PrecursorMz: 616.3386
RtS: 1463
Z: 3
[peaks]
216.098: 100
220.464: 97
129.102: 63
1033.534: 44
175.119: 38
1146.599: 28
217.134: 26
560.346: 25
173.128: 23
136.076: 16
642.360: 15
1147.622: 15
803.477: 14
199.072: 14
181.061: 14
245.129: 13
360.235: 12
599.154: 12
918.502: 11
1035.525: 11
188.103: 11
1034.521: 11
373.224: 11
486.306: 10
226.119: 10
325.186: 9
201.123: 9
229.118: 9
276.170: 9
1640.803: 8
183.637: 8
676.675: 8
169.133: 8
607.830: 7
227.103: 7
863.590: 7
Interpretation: SQIPFKIDDSGVSIGKR
Certainty: 99%
Also possible: none in contention
Modified residues: none
Calculated monoisotopic mass: 1845.9949 Da
Mass error: -0.5 ppm
Explained intensity: 56%
Protein: Glycine--tRNA ligase 1, mitochondrial (GRS1, P38088)
Protein positions: 596-612
Protein's organism: Saccharomyces cerevisiae
Observed mass: 1845.994 Da
Stretches of unproven order: S1-Q2, I3-K6, S10-V12, S13-I14, G15-K16
Fragment ions: 175.119 (y1); 360.235 (y3); 560.346 (y5); 803.477 (y8); 918.502 (y9); 1033.534 (y10); 1146.599 (y11); 216.098 (b2); 199.072 (b2-NH3); 188.103 (a2); 173.128 (internal-SI-CO); 201.123 (internal-SI); 217.134 (internal-PF-CO); 229.118 (internal-ID); 245.129 (internal-PF); 276.170 (internal-FK); 373.224 (internal-PFK); 486.306 (internal-IPFK)

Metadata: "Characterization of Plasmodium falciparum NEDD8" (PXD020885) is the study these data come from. organism=Saccharomyces cerevisiae. Experimental condition: strain: BY4741; material: anti-HA immunoprecipitate of cell lysate; genotype: rub1 deletion expressing HA-tagged yeast Rub1; treatment: anti-HA immunoprecipitation; medium: YPD; extract: in-gel tryptic digest. enzyme=trypsin. Precursors were fragmented using HCD; instrument: Q Exactive HF.